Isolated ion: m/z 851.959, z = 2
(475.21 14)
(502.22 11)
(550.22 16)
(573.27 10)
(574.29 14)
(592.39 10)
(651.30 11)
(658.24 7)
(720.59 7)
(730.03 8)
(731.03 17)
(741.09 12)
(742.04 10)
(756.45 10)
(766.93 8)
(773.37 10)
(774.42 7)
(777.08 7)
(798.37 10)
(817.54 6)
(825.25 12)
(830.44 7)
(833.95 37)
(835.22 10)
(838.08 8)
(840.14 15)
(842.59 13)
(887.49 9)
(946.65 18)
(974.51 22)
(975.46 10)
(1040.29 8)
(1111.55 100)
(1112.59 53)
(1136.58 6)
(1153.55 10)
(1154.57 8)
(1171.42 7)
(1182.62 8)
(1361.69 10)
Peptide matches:
* IEVSYPQLSIAGAAQR, probability 90%
PTMs: none
Formula: C75H123N21O24
Matched intensity: 45%
Backbone bonds with an ion: 7 of 15
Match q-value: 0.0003
Protein match: Tyrosinase copper-binding domain-containing protein (KP509_03G064800, A0A8T2V7L2)
Position in protein: 648-663
Stretches of unproven order: I1-E2, S4-Y5, P6-Q7, S9-I10, G12-R16
Annotation:
(475.21 14) ?
(502.22 11) y(5)
(550.22 16) ?
(573.27 10) y(6)
(574.29 14) b(5)-H2O
(592.39 10) b(5)
(651.30 11) ?
(658.24 7) ?
(720.59 7) ?
(730.03 8) ?
(731.03 17) y(14)++
(741.09 12) ?
(742.04 10) ?
(756.45 10) y(8)-NH3
(766.93 8) ?
(773.37 10) y(8)
(774.42 7) y(8) isotope
(777.08 7) ?
(798.37 10) ?
(817.54 6) b(7)
(825.25 12) ?
(830.44 7) ?
(833.95 37) ?
(835.22 10) ?
(838.08 8) ?
(840.14 15) ?
(842.59 13) ?
(887.49 9) ?
(946.65 18) ?
(974.51 22) ?
(975.46 10) ?
(1040.29 8) ?
(1111.55 100) y(11)
(1112.59 53) y(11) isotope
(1136.58 6) ?
(1153.55 10) ?
(1154.57 8) ?
(1171.42 7) ?
(1182.62 8) ?
(1361.69 10) y(13)

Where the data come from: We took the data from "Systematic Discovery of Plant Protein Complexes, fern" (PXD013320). The sample comes from Ceratopteris richardii. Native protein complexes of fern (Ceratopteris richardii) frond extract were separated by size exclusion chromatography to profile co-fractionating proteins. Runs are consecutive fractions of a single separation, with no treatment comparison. Experimental condition: run type: fraction series; material: frond extract; extract: native extract, size exclusion chromatography. The protease used was trypsin. The experiment used Orbitrap Fusion as its mass spectrometer. The fragment scans are low resolution (about ±0.5 m/z).